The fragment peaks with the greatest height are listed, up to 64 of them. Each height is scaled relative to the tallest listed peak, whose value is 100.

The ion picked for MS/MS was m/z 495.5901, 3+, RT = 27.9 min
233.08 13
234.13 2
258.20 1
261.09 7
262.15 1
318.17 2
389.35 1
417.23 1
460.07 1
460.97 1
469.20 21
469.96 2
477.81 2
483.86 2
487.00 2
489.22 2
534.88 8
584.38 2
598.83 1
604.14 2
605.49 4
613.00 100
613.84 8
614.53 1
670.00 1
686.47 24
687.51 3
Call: LFGVFEHHLEEK
Chance of being right: 0.99
Chemical formula: C70H101N17O19 | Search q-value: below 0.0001 | Precursor neutral mass: 1483.748 Da | Residues the ladder does not order: G3-V4, F5-E10, E11-K12
Identified fragments: 534.88 (y8^2) | 613.00 (y10^2) | 686.47 (y11^2) | 261.09 (b2) | 605.49 (b10^2) | 233.08 (a2)

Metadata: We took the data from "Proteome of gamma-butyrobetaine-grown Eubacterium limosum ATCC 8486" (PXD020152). Sample species: Eubacterium limosum. Conditions of this sample: strain: ATCC 8486; genome: CP019962.1; material: cells; treatment: gamma-butyrobetaine as growth substrate; dose: 50 mM; medium: defined anaerobic low salt medium. enzyme=trypsin. Tandem mass spectra were obtained on Orbitrap Fusion. The fragment scans are low resolution (about ±0.5 m/z).